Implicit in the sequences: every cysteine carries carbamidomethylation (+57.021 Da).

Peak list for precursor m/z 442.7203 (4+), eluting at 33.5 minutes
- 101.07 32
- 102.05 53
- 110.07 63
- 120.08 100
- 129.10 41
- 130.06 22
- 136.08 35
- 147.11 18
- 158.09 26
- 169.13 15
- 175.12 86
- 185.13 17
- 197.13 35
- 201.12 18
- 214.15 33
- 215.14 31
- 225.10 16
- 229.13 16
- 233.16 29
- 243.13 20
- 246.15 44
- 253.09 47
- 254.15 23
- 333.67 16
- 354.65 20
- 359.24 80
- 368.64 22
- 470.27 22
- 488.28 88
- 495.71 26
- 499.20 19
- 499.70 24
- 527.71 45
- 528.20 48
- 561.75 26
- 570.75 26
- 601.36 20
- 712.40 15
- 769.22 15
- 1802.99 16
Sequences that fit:
  DHM[Oxidation]AQHFNGLLEIAR (confidence 99%)
Mods: oxidation on M3
Molecular formula: C76H118N24O23S
Calculated mass: 1766.8522 Da
Error: -0.1 ppm
Share of listed intensity explained: 65%
Taxon: Homo sapiens
Observed mass: 1766.852 Da
Ion assignments:
imm. Q: 101.07
imm. E: 102.05
imm. H: 110.07
imm. F: 120.08
y(1)-NH3: 158.09
y(1): 175.12
int. IA: 185.13
int. LE-CO: 215.14
a(2): 225.10
y(2)-NH3: 229.13
int. LE: 243.13
y(2): 246.15
b(2): 253.09
y(3): 359.24
b(6)++: 368.64
y(4)-H2O: 470.27
y(4): 488.28
b(8)++: 499.20
b(8)++ isotope: 499.70
b(9)++: 527.71
y(5): 601.36

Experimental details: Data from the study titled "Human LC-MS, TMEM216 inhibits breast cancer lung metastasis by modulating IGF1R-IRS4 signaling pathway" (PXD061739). The sample derives from Homo sapiens. Sample conditions: strain: 293FT; material: cells; genotype: Flag-TMEM216 expression; treatment: Flag pull-down, bait TMEM216; extract: anti-Flag affinity eluate, SDS-PAGE gel band. The peptides come from proteins digested with trypsin. The instrument in this experiment was Q Exactive; ions were fragmented by HCD.